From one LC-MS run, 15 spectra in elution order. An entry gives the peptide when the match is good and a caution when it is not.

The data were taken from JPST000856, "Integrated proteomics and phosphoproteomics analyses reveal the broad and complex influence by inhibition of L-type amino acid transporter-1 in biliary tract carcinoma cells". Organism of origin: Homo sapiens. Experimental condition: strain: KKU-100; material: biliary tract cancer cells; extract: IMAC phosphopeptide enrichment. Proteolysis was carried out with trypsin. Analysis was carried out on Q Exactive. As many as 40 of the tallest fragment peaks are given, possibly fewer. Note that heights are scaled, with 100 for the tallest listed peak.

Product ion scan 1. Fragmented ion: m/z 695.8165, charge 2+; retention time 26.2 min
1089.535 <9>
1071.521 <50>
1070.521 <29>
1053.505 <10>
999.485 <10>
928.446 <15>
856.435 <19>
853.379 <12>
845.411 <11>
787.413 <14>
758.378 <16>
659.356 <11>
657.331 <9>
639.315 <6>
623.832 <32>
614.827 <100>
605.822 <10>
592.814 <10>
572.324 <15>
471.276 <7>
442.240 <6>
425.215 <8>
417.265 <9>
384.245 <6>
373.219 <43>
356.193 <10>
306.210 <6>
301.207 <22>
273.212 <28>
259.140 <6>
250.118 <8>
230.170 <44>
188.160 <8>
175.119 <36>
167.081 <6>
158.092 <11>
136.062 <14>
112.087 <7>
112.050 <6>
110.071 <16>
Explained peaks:
175.119  y1 +R
373.219  y3 +PT
301.207  b1 +(+229.16)-A
158.092  y1-17
259.140  y2-17
356.193  y3-17
442.240  y4-98
657.331  y6-98
758.378  y7-98
845.411  y8-98
384.245  b2-64
471.276  b3-64
572.324  b4-64
659.356  b5-64
787.413  b6-64
273.212  a1
112.087  immonium R-17
230.170  cleaved tag
Putative IDs: {"(+229.16)-AM(+15.99)STSQS(+79.97)PTR": "good", "(+229.16)-AM(+15.99)STS(+79.97)QSPTR": "speculative"}
Formula: C49[13C]4H93N15[15N]O23PS
Explained intensity: 43%
Bonds covered: 3 of 9
Source protein: Zinc finger protein with KRAB and SCAN domains 8 (ZKSCAN8, Q15776)
Neutral mass: 1389.618 Da

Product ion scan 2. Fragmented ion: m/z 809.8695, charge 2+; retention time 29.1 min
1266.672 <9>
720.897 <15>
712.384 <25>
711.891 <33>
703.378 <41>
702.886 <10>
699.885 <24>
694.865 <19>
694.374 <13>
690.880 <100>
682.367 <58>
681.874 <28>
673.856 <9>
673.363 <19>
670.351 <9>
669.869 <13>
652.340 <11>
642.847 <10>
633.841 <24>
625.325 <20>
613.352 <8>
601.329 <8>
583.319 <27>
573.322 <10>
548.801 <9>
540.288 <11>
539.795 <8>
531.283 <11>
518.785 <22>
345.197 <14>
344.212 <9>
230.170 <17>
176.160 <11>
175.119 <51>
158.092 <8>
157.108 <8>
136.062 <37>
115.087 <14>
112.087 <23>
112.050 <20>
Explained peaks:
175.119  y1 +R
345.197  b1 +(+229.16)-D
157.108  y1-18
158.092  y1-17
583.319  y5-98
112.087  immonium R-17
230.170  cleaved tag
Putative IDs: {"(+229.16)-DNRRS(+79.97)PS(+79.97)LER": "good"}
Formula: C56[13C]4H106N21[15N]O26P2
Explained intensity: 18%
Bonds covered: 2 of 9
Source protein: Ribonuclease 3 (DROSHA, Q9NRR4)
Neutral mass: 1617.724 Da

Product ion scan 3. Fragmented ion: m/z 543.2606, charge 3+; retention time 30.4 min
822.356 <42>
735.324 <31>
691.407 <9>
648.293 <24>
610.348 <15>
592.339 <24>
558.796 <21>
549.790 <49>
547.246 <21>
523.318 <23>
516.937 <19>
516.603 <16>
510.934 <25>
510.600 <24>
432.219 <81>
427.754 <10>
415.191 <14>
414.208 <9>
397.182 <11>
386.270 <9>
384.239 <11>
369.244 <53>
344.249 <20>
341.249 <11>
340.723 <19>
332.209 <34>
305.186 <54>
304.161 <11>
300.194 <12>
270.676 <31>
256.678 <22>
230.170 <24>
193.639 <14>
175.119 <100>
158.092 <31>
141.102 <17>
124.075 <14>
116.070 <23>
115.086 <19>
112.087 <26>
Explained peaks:
175.119  y1 +R
304.161  y2 +E
432.219  y3 +Q
547.246  y4 +D
648.293  y5 +T
735.324  y6 +S
822.356  y7 +S
386.270  b1 +(+229.16)-R
193.639  b1(2+)
270.676  b3(2+) +PG
158.092  y1-17
414.208  y3-18
415.191  y3-17
523.318  b3-17
305.186  b4-98(2+)
549.790  b9-98(2+)
510.600  parent-98(3+)
112.087  immonium R-17
230.170  cleaved tag
510.934  parent-98(3+)+i
Putative IDs: {"(+229.16)-RPGS(+79.97)VSSTDQER": "firm"}
Formula: C59[13C]4H108N20[15N]O27P
Explained intensity: 63%
Bonds covered: 9 of 11
Source protein: Probable E3 ubiquitin-protein ligase IRF2BPL (IRF2BPL, Q9H1B7)
Neutral mass: 1626.760 Da

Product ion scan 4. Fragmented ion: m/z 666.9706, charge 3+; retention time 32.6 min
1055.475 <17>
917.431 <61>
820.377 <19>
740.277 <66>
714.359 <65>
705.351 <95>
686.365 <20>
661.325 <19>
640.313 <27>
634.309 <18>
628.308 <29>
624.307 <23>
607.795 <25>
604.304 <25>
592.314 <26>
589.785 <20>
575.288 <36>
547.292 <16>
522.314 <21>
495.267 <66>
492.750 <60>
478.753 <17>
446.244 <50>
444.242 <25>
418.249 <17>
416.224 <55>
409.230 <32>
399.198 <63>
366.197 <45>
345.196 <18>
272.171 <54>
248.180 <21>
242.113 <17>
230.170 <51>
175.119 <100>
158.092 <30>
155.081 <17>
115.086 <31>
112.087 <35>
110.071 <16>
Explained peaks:
175.119  y1 +R
416.224  y4 +PGS
604.304  y6 +ST
705.351  y7 +T
820.377  y8 +D
917.431  y9 +P
446.244  b2 +(+229.16)-SE
575.288  b3 +E
366.197  b4(2+) +R
158.092  y1-17
399.198  y4-17
714.359  b4-17
492.750  b7-98(2+)
418.249  a2
547.292  a3
634.309  parent-98(3+)
155.081  int. PG
242.113  int. PGS
112.087  immonium R-17
230.170  cleaved tag
Putative IDs: {"(+229.16)-SEERPSS(+79.97)PDTSTPGSR": "good", "(+229.16)-SEERPS(+79.97)SPDTSTPGSR": "speculative"}
Formula: C74[13C]4H129N23[15N]O35P
Explained intensity: 60%
Bonds covered: 9 of 15
Neutral mass: 1997.890 Da

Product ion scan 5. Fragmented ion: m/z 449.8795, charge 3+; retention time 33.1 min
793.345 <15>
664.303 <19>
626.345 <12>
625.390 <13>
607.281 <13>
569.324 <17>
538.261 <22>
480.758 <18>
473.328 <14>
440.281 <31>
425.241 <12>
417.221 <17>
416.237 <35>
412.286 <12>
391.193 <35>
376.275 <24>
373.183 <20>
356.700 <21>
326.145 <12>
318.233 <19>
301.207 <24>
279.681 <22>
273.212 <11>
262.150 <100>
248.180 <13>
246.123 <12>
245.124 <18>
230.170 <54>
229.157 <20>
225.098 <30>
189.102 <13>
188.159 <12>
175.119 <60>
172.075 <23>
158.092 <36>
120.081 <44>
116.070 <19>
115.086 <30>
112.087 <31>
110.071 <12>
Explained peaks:
175.119  y1 +R
262.150  y2 +S
391.193  y3 +E
538.261  y4 +F
301.207  b1 +(+229.16)-A
229.157  b2(2+) +R
158.092  y1-17
245.124  y2-17
373.183  y3-18
607.281  y5-98
664.303  y6-98
440.281  b2-17
569.324  b3-17
626.345  b4-17
793.345  b5-17
356.700  b5-98(2+)
273.212  a1
417.221  parent-98(3+)
112.087  immonium R-17
120.081  immonium F
230.170  cleaved tag
Putative IDs: {"(+229.16)-AREGS(+79.97)FESR": "firm"}
Formula: C50[13C]4H88N16[15N]O21P
Explained intensity: 64%
Bonds covered: 6 of 8
Source protein: 1-phosphatidylinositol 4,5-bisphosphate phosphodiesterase gamma-1 (PLCG1, P19174)
Neutral mass: 1346.617 Da

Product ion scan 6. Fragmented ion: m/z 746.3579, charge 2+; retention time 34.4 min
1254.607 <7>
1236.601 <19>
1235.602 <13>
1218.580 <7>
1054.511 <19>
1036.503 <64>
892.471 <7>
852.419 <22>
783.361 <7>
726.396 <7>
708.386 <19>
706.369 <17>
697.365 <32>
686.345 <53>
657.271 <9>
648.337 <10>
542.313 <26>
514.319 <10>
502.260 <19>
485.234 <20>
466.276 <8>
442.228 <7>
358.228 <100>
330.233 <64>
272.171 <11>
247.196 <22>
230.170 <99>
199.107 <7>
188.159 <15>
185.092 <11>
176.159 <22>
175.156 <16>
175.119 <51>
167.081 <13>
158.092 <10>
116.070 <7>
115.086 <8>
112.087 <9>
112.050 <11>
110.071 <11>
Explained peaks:
175.119  y1 +R
502.260  y4 +PTE
686.345  y6 +PS
358.228  b1 +(+229.16)-Q
542.313  b3 +PS
158.092  y1-17
485.234  y4-17
852.419  y8-98
1036.503  y10-98
708.386  b5-98
892.471  b7-98
330.233  a1
514.319  a3
697.365  parent-98(2+)
167.081  int. PS-18
185.092  int. PS
199.107  int. PT
112.087  immonium R-17
230.170  cleaved tag
Putative IDs: {"(+229.16)-QPSPS(+79.97)PSPTER": "good", "(+229.16)-QPSPSPS(+79.97)PTER": "speculative"}
Formula: C57[13C]4H100N16[15N]O24P
Explained intensity: 71%
Bonds covered: 5 of 10
Source protein: Protein PML (PML, P29590)
Neutral mass: 1490.701 Da

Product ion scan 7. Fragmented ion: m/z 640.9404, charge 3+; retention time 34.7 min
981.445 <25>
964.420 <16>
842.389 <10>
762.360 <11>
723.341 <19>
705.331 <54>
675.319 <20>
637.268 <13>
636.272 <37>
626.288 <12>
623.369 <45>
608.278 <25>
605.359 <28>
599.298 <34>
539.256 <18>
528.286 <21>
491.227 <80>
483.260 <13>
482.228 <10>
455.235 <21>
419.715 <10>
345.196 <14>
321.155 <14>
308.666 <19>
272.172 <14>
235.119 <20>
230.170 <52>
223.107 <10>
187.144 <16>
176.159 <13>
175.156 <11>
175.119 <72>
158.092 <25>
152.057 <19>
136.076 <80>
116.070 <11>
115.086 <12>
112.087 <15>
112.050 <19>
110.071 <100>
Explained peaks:
175.119  y1 +R
539.256  y5
345.196  b1 +(+229.16)-D
308.666  b3(2+) +RD
981.445  b6 +YSD
491.227  b6(2+)
608.278  b8(2+) +HP
158.092  y1-17
321.155  y2-17
705.331  y7-98
842.389  y8-98
599.298  b3-17
762.360  b4-17
964.420  b6-17
235.119  int. HP
110.071  immonium H
112.087  immonium R-17
136.076  immonium Y
230.170  cleaved tag
Putative IDs: {"(+229.16)-DRDYSDHPS(+79.97)GGSYR": "firm"}
Formula: C74[13C]4H115N23[15N]O31P
Explained intensity: 65%
Bonds covered: 6 of 13
Neutral mass: 1919.799 Da

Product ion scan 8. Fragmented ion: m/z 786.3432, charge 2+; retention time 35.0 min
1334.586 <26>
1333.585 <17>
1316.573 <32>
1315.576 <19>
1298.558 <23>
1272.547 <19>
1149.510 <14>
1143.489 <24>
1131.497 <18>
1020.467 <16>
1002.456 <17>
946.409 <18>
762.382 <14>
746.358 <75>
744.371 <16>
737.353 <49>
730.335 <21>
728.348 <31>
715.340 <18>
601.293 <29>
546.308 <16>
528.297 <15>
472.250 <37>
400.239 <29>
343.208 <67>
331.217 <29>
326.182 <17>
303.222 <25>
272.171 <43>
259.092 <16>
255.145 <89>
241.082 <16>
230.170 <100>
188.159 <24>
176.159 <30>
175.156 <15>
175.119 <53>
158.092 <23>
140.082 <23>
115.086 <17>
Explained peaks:
175.119  y1 +R
272.171  y2 +P
343.208  y3 +A
472.250  y4 +E
601.293  y5 +E
730.335  y6 +E
946.409  y8 +SE
331.217  b1 +(+229.16)-T
158.092  y1-17
255.145  y2-17
326.182  y3-17
1143.489  y10-98
400.239  b2-98
528.297  b3-98
744.371  b5-98
1002.456  b7-98
1131.497  b8-98
303.222  a1
737.353  parent-98(2+)
241.082  int. EE-18
259.092  int. EE
230.170  cleaved tag
Putative IDs: {"(+229.16)-TS(+79.97)QSEEEEAPR": "good", "(+229.16)-TSQS(+79.97)EEEEAPR": "speculative"}
Formula: C57[13C]4H100N16[15N]O29P
Explained intensity: 64%
Bonds covered: 8 of 10
Source protein: [F-actin]-monooxygenase MICAL3 (MICAL3, Q7RTP6)
Neutral mass: 1570.672 Da

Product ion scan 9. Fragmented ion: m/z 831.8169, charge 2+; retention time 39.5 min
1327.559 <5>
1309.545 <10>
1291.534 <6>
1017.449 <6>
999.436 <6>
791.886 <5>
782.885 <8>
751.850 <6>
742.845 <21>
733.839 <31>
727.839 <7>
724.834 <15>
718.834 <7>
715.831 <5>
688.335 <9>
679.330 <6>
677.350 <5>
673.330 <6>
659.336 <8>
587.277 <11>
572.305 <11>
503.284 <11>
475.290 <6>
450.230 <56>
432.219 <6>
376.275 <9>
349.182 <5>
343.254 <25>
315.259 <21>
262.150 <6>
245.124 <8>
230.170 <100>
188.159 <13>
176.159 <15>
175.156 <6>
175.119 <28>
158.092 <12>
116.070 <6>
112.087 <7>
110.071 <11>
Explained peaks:
175.119  y1 +R
262.150  y2 +S
349.182  y3 +S
450.230  y4 +T
343.254  b1 +(+229.16)-L
503.284  b2 +C(+57.02)
677.350  b4 +SS
158.092  y1-17
245.124  y2-17
432.219  y4-18
572.305  b3-18
659.336  b4-18
315.259  a1
475.290  a2
112.087  immonium R-17
230.170  cleaved tag
Putative IDs: {"(+229.16)-LC(+57.02)SSS(+79.97)S(+79.97)SDTSSR": "speculative", "(+229.16)-LC(+57.02)S(+79.97)SSS(+79.97)SDTSSR": "speculative", "(+229.16)-LC(+57.02)S(+79.97)SS(+79.97)SSDTSSR": "speculative", "(+229.16)-LC(+57.02)SSSS(+79.97)S(+79.97)DTSSR": "speculative"}
Neutral mass: 1661.619 Da

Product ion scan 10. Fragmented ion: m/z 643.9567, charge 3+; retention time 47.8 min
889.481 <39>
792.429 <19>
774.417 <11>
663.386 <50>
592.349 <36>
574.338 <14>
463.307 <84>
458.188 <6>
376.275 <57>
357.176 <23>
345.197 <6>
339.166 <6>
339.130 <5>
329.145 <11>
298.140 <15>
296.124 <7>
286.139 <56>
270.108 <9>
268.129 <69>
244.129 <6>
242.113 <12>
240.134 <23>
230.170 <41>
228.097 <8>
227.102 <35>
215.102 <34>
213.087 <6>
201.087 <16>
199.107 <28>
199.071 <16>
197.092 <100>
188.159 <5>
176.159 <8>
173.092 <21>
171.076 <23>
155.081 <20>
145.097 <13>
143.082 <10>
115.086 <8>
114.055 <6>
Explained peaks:
376.275  y1 +K(+229.16)
463.307  y2 +S
592.349  y3 +E
663.386  y4 +A
792.429  y5 +E
889.481  y6 +P
114.055  b1 +(+42.01)-A
215.102  b2 +T
286.139  b3 +A
357.176  b4 +A
574.338  y3-18
774.417  y5-18
197.092  b2-18
268.129  b3-18
339.166  b4-18
115.086  int. AA-28
143.082  int. AA
145.097  int. TA-28
155.081  int. TA-18
173.092  int. TA
199.107  int. EP-28
201.087  int. AE
227.102  int. EP
244.129  int. TAA
298.140  int. PEA
230.170  cleaved tag
Putative IDs: {"(+42.01)-ATAAETS(+79.97)ASEPEAESK(+229.16)": "tentative", "(+42.01)-ATAAETSAS(+79.97)EPEAESK(+229.16)": "speculative", "(+42.01)-ATAAET(+79.97)SASEPEAESK(+229.16)": "speculative"}
Source protein: Spliceosome associated factor 3, U4/U6 recycling protein (SART3, Q15020)
Neutral mass: 1928.848 Da

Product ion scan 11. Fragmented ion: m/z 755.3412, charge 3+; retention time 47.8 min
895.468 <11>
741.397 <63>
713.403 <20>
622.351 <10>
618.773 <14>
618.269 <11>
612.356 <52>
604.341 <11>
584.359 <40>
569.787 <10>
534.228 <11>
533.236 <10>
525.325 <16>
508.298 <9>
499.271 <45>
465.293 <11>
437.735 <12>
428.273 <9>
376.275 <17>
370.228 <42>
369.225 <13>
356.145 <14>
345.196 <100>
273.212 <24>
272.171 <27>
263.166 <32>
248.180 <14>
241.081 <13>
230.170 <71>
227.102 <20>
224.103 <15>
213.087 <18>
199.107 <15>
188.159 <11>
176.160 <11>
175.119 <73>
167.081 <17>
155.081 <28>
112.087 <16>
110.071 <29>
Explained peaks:
175.119  y1 +R
428.273  y3 +PR
525.325  y4 +P
263.166  y4(2+)
345.196  b1 +(+229.16)-D
499.271  b3 +PG
612.356  b4 +L
741.397  b5 +E
895.468  b7 +PG
508.298  y4-17
584.359  a4
713.403  a5
155.081  int. PG
199.107  int. EP-28
213.087  int. PD
227.102  int. EP
112.087  immonium R-17
230.170  cleaved tag
Putative IDs: {"(+229.16)-DPGLEPGPDS(+79.97)PGGSS(+79.97)PPRR": "tentative", "(+229.16)-DPGLEPGPDSPGGS(+79.97)S(+79.97)PPRR": "speculative"}
Source protein: Piezo-type mechanosensitive ion channel component 1 (PIEZO1, Q92508)
Neutral mass: 2263.002 Da

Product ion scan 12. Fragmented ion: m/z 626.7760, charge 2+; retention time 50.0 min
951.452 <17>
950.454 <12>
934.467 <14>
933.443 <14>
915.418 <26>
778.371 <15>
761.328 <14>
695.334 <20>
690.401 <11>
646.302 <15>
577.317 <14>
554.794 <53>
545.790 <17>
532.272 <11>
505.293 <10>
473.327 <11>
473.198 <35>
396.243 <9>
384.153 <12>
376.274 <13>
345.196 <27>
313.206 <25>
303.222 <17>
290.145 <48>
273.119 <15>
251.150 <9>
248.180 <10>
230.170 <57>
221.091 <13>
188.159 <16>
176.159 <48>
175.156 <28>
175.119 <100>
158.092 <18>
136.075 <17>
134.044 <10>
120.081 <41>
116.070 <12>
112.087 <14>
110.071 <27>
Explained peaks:
175.119  y1 +R
290.145  y2 +D
532.272  y4 +LE
695.334  y5 +Y
158.092  y1-17
273.119  y2-17
778.371  y6-64
112.087  immonium R-17
136.075  immonium Y
230.170  cleaved tag
Putative IDs: {"(+229.16)-T(+79.97)M(+15.99)YLEDR": "firm"}
Formula: C47[13C]4H83N11[15N]O20PS
Explained intensity: 35%
Bonds covered: 4 of 6
Neutral mass: 1251.537 Da

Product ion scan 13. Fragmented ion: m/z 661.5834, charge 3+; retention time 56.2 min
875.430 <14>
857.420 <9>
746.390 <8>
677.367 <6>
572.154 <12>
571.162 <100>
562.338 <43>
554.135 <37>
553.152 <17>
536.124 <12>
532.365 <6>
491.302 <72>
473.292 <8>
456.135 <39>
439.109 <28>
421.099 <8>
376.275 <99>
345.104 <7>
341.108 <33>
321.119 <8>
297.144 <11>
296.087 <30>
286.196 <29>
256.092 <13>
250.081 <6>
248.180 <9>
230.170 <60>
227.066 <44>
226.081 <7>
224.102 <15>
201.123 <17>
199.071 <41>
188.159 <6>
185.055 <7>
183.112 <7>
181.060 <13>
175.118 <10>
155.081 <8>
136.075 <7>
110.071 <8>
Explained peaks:
376.275  y1 +K(+229.16)
491.302  y2 +D
562.338  y3 +A
677.367  y4 +D
473.292  y2-18
746.390  y5-98
875.430  y6-98
227.066  b2-98
341.108  b3-98
456.135  b4-98
571.162  b5-98
345.104  int. DND
230.170  cleaved tag
Putative IDs: {"(+42.01)-S(+79.97)DNDDIEVES(+79.97)DADK(+229.16)": "firm"}
Formula: C70[13C]4H118N17[15N]O41P2
Explained intensity: 58%
Bonds covered: 4 of 13
Source protein: Isoform 2 of Protein max (MAX, P61244-2)
Neutral mass: 1981.728 Da

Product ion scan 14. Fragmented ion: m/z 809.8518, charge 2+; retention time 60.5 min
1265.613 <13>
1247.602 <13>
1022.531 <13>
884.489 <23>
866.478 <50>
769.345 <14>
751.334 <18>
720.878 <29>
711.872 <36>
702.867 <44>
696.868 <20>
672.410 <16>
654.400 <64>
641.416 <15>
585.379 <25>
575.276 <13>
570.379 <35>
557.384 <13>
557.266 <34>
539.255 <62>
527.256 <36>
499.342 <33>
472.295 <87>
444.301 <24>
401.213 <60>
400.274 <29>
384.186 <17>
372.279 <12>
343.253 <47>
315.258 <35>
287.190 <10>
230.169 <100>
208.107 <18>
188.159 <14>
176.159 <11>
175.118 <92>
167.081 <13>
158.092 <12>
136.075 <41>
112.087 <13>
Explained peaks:
175.118  y1 +R
401.213  y3 +PE
343.253  b1 +(+229.16)-L
472.295  b2 +E
585.379  b3 +I
158.092  y1-17
384.186  y3-17
557.266  y5-98
769.345  y7-98
654.400  b4-98
866.478  b6-98
315.258  a1
444.301  a2
557.384  a3
112.087  immonium R-17
230.169  cleaved tag
Putative IDs: {"(+229.16)-LEIS(+79.97)PDSS(+79.97)PER": "good", "(+229.16)-LEIS(+79.97)PDS(+79.97)SPER": "speculative"}
Formula: C59[13C]4H106N15[15N]O29P2
Explained intensity: 55%
Bonds covered: 5 of 10
Source protein: Plakophilin-2 (PKP2, Q99959)
Neutral mass: 1617.689 Da

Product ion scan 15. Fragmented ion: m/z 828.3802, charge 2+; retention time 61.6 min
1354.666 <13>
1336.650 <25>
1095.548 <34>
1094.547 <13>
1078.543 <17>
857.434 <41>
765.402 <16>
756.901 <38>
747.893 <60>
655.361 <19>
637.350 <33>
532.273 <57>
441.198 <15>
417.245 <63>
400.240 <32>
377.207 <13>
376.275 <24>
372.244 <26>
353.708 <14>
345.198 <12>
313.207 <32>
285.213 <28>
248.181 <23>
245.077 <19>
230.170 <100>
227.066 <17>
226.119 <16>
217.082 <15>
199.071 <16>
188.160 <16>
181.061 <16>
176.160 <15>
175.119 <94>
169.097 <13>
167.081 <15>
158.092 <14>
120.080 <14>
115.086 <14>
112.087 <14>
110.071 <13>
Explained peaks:
175.119  y1 +R
417.245  y3 +IE
532.273  y4 +D
857.434  y7 +PID
377.207  b1 +(+229.16)-M(+15.99)
158.092  y1-17
1094.547  y10-98
400.240  b2-64
441.198  int. PIDD
112.087  immonium R-17
230.170  cleaved tag
Putative IDs: {"(+229.16)-M(+15.99)SPAS(+79.97)PIDDIER": "good", "(+229.16)-M(+15.99)S(+79.97)PASPIDDIER": "speculative"}
Formula: C63[13C]4H112N16[15N]O27PS
Explained intensity: 43%
Bonds covered: 5 of 11
Source protein: ELL-associated factor 2 (EAF2, Q96CJ1)
Neutral mass: 1654.746 Da